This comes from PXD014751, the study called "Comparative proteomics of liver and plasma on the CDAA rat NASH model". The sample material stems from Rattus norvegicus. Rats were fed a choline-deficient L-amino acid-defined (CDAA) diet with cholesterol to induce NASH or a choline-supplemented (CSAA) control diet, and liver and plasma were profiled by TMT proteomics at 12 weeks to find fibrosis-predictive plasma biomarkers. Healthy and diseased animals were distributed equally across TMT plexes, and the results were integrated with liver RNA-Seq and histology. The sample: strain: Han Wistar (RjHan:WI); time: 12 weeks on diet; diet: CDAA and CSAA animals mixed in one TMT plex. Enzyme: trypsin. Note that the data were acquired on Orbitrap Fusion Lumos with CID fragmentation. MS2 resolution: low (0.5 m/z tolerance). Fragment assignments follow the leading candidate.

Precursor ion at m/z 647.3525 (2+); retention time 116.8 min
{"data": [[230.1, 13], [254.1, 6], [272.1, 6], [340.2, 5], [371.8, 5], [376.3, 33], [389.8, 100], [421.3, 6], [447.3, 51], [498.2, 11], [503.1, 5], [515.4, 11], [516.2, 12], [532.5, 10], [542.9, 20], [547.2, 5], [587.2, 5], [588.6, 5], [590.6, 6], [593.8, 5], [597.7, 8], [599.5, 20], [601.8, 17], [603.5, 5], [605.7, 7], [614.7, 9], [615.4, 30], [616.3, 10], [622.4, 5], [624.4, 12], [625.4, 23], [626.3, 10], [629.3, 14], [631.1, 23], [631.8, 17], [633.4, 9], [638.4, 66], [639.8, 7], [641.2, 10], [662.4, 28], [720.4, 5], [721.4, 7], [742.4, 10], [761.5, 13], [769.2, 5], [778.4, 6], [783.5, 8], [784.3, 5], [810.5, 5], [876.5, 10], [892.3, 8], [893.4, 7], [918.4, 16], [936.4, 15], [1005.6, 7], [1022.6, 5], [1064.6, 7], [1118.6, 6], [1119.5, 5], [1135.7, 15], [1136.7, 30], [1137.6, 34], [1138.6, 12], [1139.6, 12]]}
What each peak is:
389.8 → y4++
638.4 → precursor-H2O++
447.3 → y5++
376.3 → y1
615.4 → b6
662.4 → y3-NH3
918.4 → b8
761.5 → y4-NH3
516.2 → b5
515.4 → y2-NH3
498.2 → b5-H2O
532.5 → y2
876.5 → y5-NH3
616.3 → b6 iso1
1005.6 → y6-NH3
778.4 → y4
254.1 → b3-H2O
272.1 → b3
1022.6 → y6
587.2 → a6
Ranking:
  (ac)-GTAEDVFRK(tmt)	99%
Mods: acetylation on the N-terminus and a TMT 6/10/11-plex tag on K9
Error: -1.8 ppm
Share of listed intensity explained: 48%
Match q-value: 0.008
From protein: Sulfotransferase 1B1 (Sult1b1, P52847)
Taxon: Rattus norvegicus
Precursor neutral mass: 1292.690 Da
Order taken from the database: G1-A3